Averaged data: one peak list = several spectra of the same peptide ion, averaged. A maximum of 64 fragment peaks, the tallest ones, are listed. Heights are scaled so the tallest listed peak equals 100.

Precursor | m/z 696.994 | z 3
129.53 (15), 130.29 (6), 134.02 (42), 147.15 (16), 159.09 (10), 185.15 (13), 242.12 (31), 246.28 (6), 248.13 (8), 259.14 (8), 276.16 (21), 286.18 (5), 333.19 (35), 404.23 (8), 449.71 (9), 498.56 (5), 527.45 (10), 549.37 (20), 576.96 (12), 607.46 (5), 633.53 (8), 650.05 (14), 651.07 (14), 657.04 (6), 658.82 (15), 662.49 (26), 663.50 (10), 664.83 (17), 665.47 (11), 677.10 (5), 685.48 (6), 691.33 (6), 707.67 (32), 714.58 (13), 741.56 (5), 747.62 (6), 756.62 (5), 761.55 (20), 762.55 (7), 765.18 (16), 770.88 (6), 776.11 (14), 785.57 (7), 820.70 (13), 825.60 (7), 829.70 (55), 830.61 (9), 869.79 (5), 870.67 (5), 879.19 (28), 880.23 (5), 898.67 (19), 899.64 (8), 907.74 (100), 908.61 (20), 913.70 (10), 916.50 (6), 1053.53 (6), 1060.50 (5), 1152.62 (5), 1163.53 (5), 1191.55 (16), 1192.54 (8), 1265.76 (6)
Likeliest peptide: DC[Carbamidomethyl]GVEDDRLMHVISESVK
Certainty: secure, 99%
PTMs: carbamidomethylation on C2; Intensity explained: 63%; Bonds covered: 14 of 17; Order taken from the database: R8-L9, S14-S16
Annotated peaks: 907.74 y16++, 829.70 y14++, 333.19 b3, 707.67 y12++, 879.19 y15++ or b15++, 662.49 y6, 276.16 b2, 549.37 y5, 761.55 y7, 898.67 y8, 664.83 b11++, 765.18 y13++, 1191.55 b10, 147.15 y1, 658.82 y17+++, 650.05 y11++, 714.58 b12++, 820.70 y14-H2O++, 913.70 b16-H2O++, 663.50 y6 isotope, 1192.54 b10 isotope, 404.23 a4, 899.64 y8 isotope, 248.13 a2, 762.55 y7 isotope, 691.33 p-H2O+++, 246.28 y2, 770.88 b13++, 1060.50 b9

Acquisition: The specimen is from Zea mays. How were the ions fragmented? By HCD. Low-resolution MS/MS; allow 0.5 m/z on fragment masses.